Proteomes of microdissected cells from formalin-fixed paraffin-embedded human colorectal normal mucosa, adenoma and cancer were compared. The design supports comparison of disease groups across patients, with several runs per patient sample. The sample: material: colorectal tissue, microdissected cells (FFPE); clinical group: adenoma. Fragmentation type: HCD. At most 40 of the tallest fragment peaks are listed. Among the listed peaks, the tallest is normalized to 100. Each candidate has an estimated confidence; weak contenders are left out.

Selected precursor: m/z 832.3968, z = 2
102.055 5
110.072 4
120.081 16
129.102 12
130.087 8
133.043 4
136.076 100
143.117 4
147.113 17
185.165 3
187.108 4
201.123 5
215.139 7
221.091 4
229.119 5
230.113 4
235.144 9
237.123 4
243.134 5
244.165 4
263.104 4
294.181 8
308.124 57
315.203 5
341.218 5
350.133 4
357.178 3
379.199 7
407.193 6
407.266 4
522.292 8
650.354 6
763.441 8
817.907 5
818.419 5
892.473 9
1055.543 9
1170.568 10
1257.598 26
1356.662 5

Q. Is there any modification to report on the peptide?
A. No, none.

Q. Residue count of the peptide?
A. Residues: 14.

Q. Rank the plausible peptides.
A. SGYVSDYELQDLFK (99%)

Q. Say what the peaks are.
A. immonium E (102.055); immonium F (120.081); y1-H2O (129.102); y1-NH3 (130.087); immonium Y (136.076); y1 (147.113); int. VS (187.108); int. DL-CO (201.123); int. EL-CO (215.139); int. GY (221.091); int. DL (229.119); int. EL (243.134); y2 (294.181); b3 (308.124); int. LQD (357.178); a4 (379.199); b4 (407.193); y3 (407.266); y4 (522.292); y5 (650.354); y6 (763.441); y7 (892.473); y8 (1055.543); y9 (1170.568); y10 (1257.598); y11 (1356.662)

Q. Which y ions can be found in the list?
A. y1, y2, y3, y4, y5, y6, y7, y8, y9, y10 and y11.

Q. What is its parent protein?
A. Plastin-1 (PLS1, Q14651), residues 28 to 41.

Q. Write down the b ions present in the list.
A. b3 and b4.